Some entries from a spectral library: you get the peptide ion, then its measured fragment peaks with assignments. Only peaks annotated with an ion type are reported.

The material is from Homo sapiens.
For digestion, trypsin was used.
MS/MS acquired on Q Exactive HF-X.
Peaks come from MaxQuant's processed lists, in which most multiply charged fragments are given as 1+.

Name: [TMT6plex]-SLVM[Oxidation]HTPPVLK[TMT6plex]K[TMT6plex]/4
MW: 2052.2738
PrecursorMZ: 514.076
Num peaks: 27
110.072 733 imm. H
171.113 42 internal TP-CO
195.113 50 internal PP
199.108 54 internal TP
221.104 46 internal HT-H2O
230.171 609 whole tag
239.115 45 internal HT
296.161 53 internal TPP
317.203 73 b(1)
376.277 244 y(1)
402.293 49 a(2)
430.288 264 b(2)
471.350 54 internal LK[TMT6plex]
473.349 46 y(4) 2+
501.361 100 a(3)
529.356 464 b(3)
612.393 313 b(4)-CH4SO
676.392 300 b(4)
733.535 72 y(2)
749.453 73 b(5)-CH4SO
785.459 229 a(5)
813.452 73 b(5)
846.620 186 y(3)
850.501 110 b(6)-CH4SO
1042.742 999 y(5)
1139.795 870 y(6)
1240.844 48 y(7)
Probability correct: 99%

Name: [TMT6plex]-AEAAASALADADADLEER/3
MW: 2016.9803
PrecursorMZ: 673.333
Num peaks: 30
112.087 52 imm. R-NH3
141.066 140 internal AS-H2O
157.134 98 internal AL-CO
158.093 66 y(1)-NH3
159.077 118 internal AS
175.119 364 y(1)
185.129 68 internal AL
187.072 136 internal AD
230.171 928 whole tag
300.156 70 internal LAD
302.099 131 internal DAD
304.163 309 y(2)
373.137 76 internal ADAD
430.251 132 b(2)
433.205 57 y(3)
501.288 348 b(3)
546.290 364 y(4)
572.326 551 b(4)
643.363 454 b(5)
661.317 89 y(5)
712.385 999 b(6)-H2O
730.395 484 b(6)
732.355 298 y(6)
773.439 67 a(7)
783.422 378 b(7)-H2O
801.433 423 b(7)
847.382 160 y(7)
918.419 103 y(8)
1033.447 245 y(9)
1104.485 178 y(10)
Probability correct: 99%